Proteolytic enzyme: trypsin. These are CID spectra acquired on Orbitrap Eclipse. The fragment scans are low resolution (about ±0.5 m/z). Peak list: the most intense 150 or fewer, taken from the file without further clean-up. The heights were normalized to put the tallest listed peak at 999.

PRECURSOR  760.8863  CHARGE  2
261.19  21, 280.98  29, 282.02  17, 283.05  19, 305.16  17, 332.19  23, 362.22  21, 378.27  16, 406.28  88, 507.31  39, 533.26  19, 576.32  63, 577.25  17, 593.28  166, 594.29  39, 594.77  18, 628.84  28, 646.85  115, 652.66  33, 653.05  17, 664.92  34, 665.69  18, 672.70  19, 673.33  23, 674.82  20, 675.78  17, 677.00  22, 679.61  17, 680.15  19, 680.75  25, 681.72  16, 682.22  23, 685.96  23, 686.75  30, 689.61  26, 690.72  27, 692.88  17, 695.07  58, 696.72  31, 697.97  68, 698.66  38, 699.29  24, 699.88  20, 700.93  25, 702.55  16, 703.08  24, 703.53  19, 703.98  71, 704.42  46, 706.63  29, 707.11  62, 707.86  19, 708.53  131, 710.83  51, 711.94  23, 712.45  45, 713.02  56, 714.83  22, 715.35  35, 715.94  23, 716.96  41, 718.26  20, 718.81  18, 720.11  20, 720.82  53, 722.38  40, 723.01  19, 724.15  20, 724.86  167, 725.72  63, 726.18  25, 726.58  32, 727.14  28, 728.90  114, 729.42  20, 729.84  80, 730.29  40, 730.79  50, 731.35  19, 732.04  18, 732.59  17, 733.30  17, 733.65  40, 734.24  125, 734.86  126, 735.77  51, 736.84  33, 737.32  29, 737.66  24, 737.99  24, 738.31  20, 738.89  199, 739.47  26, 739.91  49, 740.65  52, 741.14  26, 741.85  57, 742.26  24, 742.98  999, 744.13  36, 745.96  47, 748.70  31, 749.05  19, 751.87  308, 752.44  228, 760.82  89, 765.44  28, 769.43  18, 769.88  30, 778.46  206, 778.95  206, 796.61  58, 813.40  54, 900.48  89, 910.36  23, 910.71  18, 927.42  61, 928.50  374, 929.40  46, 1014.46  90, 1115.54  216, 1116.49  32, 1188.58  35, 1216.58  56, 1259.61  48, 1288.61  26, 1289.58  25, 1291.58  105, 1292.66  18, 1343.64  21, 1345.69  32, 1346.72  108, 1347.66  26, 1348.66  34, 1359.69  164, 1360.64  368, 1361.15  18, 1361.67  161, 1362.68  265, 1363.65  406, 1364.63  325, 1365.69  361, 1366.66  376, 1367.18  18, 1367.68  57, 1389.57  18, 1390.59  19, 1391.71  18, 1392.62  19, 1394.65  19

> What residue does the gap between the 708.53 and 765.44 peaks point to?
The gap comes to 56.91. The residue that fits is glycine (G), residue mass 57.02.

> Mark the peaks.
593.28 y5
813.40 y7 +GY
927.42 y8 +N
1014.46 y9 +S
1115.54 y10 +T
406.28 b1 +(+304.21)-T
507.31 b2 +T
708.53 b4 +SN
765.44 b5 +G
928.50 b6 +Y
1188.58 b8 +PY
1259.61 b9 +A
1346.72 b10 +S
900.48 a6
751.87 p-H2O 2+
929.40 b6 M+1
1116.49 y10 M+1
1347.66 b10 M+1

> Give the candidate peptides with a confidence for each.
(+304.21)-TTSNGYPYASR [confident]

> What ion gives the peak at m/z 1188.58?
The signal at m/z 1188.58 is annotated b8: the first 8 residues (TTSNGYPY), charge 1+.